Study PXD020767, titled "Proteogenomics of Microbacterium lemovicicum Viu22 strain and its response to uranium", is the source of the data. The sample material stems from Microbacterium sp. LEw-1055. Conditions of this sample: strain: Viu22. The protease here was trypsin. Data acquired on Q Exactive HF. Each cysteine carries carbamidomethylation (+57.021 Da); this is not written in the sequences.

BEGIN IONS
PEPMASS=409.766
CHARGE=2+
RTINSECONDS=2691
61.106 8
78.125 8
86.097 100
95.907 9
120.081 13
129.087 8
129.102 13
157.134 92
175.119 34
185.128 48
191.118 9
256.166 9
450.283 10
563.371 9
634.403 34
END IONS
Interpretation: AIALFKR (confidence 50%) / ALALFKR (confidence 50%)
Leucine and isoleucine cannot be told apart here.
Neutral mass: 817.517 Da
Fragment matches (first sequence): [(86.097, "imm L/I"), (157.134, "a(2)"), (185.128, "b(2)"), (634.403, "y(5)"), (175.119, "y(1)"), (120.081, "imm F"), (450.283, "y(3)"), (563.371, "y(4)"), (256.166, "b(3)")]